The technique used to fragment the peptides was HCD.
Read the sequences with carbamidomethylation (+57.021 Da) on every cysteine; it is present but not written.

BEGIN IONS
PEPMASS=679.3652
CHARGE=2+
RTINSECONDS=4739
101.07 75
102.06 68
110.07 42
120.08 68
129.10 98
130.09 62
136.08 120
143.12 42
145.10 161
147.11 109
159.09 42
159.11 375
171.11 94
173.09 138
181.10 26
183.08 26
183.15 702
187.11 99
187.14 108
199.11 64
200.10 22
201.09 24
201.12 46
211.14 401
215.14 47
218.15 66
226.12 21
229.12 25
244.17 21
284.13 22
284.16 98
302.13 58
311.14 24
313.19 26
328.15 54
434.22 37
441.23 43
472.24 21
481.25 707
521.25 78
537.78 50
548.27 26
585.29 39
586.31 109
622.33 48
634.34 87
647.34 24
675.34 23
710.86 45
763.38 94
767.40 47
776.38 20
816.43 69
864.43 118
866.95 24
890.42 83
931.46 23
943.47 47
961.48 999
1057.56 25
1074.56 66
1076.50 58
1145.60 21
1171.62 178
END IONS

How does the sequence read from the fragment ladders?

A precursor at m/z 679.3652 with charge 2+ means a neutral mass of 1356.716 Da.

y series, read from the C-terminus, starting from water plus a proton (19.018):
y1 147.11: +128.09 = K
y2 218.15: +71.04 = A
y4 434.22: +216.07 = a gap that may be D + T, or E + S (this step gives no order)
y5 521.25: +87.03 = S
y6 634.34: +113.09 = L/I
y7 763.38: +129.04 = E
y8 864.43: +101.05 = T
y9 961.48: +97.05 = P
y11 1171.62: +210.14 = a gap that may be L/I + P (this step gives no order)
Mass difference, last y ion to MH+: 186.10 = a gap that may be S + V (this step gives no order)

Series: b; read from: N-terminus; start: a proton (1.007):
b2 187.11: +186.10 = a gap that may be S + V (this step gives no order)
b3 284.16: +97.05 = P

From b 284.16, y 961.48 and the neutral mass: 113.09 = L/I

Together the steps give [186.10]PLPTELS[216.07]AK, with each open stretch written as its mass. L is written for L/I.

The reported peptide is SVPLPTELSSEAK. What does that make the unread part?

The gap of 186.10 is SV, calculated 186.100.
The gap of 216.07 is SE, calculated 216.075.
The peptide's calculated mass is 1356.714 Da.

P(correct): 0.99
Marked peaks: 102.06 is E immonium, 129.10 is y1-H2O, 130.09 is y1-NH3, 147.11 is y1, 159.11 is a2, 171.11 is internal PT-CO, 173.09 is internal EA-CO, 181.10 is internal PT-H2O, 183.08 is internal EA-H2O, 183.15 is internal PL-CO, 187.11 is b2, 199.11 is internal PT, 201.09 is internal EA, 201.12 is y2-NH3, 211.14 is internal PL, 218.15 is y2, 284.16 is b3, 328.15 is internal PTE, 434.22 is y4, 441.23 is internal LPTE, 472.24 is y9-H2O²⁺, 481.25 is y9²⁺, 521.25 is y5, 537.78 is y10²⁺, 586.31 is y11²⁺, 634.34 is y6, 763.38 is y7, 864.43 is y8, 943.47 is y9-H2O, 961.48 is y9, 1171.62 is y11